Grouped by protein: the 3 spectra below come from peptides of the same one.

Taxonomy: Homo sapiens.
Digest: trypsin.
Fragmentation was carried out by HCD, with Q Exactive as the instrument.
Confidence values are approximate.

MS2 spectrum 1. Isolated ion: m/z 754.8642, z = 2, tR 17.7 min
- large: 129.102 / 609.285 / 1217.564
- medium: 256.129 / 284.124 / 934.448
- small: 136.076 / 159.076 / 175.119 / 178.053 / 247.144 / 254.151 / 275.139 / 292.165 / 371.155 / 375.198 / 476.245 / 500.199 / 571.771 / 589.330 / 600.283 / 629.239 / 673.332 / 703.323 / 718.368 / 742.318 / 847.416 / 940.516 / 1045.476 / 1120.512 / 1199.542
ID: YKPE(cam)SEELTAER
Match probability: 90%
Other possibilities: none in contention
Peaks accounted for:
mz,ion
1217.56,y10
609.29,y10^2
934.45,y8
256.13,PE(cam)-CO internal
284.12,PE(cam) internal
1120.51,y9
136.08,immonium Y
292.17,b2
175.12,y1
718.37,y6
673.33,y11^2
589.33,y5
275.14,b2-NH3
476.25,y4
847.42,y7
600.28,y10-H2O^2
371.16,PE(cam)S internal
629.24,PE(cam)SEE internal
375.20,y3
500.20,PE(cam)SE internal

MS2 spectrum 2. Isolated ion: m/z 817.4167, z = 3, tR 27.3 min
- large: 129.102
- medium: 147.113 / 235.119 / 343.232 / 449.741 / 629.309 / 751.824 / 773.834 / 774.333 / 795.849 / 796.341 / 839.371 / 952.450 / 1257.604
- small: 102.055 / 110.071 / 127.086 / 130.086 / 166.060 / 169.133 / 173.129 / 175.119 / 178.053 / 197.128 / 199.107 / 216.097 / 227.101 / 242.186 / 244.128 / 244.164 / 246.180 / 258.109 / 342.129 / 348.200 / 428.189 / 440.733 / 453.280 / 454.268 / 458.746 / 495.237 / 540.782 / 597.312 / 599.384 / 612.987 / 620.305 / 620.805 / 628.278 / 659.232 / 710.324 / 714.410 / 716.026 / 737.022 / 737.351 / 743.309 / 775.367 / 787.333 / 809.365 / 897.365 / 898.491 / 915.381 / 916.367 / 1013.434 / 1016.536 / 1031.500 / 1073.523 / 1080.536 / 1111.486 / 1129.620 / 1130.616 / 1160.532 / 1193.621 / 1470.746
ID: IKPHLM(ox)SQELPEDW(ox)DKQPVK
Match probability: 85%
Other possibilities: none in contention
Peaks accounted for:
mz,ion
129.10,y1-H2O
1257.60,y10
449.74,y7-H2O^2
343.23,y3
629.31,y10^2
147.11,y1
342.13,PED internal
540.78,b9^2
130.09,y1-NH3
599.38,y5
1080.54,b9
1193.62,b10
348.20,PHL internal
110.07,immonium H
714.41,y6
898.49,y7-H2O
242.19,b2
659.23,PEDW(ox)D internal
1031.50,y8
710.32,PHLM(ox)SQ internal
102.06,immonium E
454.27,y4-NH3
458.75,y7^2
1470.75,b13-CH4SO
597.31,b10^2
1160.53,y9
453.28,y4-H2O
620.81,y10-NH3^2
737.02,y18^3
620.31,y10-H2O^2
495.24,PHLM(ox) internal
246.18,y2

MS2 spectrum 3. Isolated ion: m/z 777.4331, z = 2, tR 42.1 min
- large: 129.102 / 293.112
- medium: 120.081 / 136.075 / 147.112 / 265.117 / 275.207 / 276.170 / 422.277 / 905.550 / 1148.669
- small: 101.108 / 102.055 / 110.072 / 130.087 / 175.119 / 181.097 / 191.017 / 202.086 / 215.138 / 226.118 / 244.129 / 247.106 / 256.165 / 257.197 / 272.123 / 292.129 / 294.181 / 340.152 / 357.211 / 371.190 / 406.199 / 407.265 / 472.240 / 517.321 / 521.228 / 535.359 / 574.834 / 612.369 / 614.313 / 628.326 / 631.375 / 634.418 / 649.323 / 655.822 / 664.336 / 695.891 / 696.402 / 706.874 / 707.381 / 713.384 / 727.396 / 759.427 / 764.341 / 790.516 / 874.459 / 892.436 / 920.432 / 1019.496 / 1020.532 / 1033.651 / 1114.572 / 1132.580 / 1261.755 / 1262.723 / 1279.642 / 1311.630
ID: YQ(deam)LDKDGVVLFKK
Match probability: 99%
Other possibilities: none in contention
Peaks accounted for:
mz,ion
129.10,y1-H2O
293.11,b2
136.08,immonium Y
265.12,a2
275.21,y2
120.08,immonium F
147.11,y1
276.17,FK internal
905.55,y8
422.28,y3
1148.67,y10
631.38,y11^2
535.36,y4
1261.76,y11
1033.65,y9
130.09,y1-NH3
790.52,y7
244.13,DK internal
920.43,b8
1019.50,b9
1132.58,b10
634.42,y5
574.83,y10^2
272.12,DGV internal
521.23,b4
695.89,y12^2
1279.64,b11
892.44,a8
517.32,y9^2
764.34,b6
256.17,GVV internal
371.19,DGVV internal
406.20,b3
357.21,LDK internal
472.24,LDKD internal
257.20,y2-H2O
101.11,immonium K
649.32,b5
1114.57,b10-H2O

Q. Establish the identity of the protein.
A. Protein disulfide-isomerase (P4HB, P07237).

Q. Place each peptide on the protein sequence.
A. YQLDKDGVVLFKK (196-208), YKPESEELTAER (327-338), IKPHLMSQELPEDWDKQPVK (351-370).

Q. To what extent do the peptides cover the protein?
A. 9% (45 of 508 residues).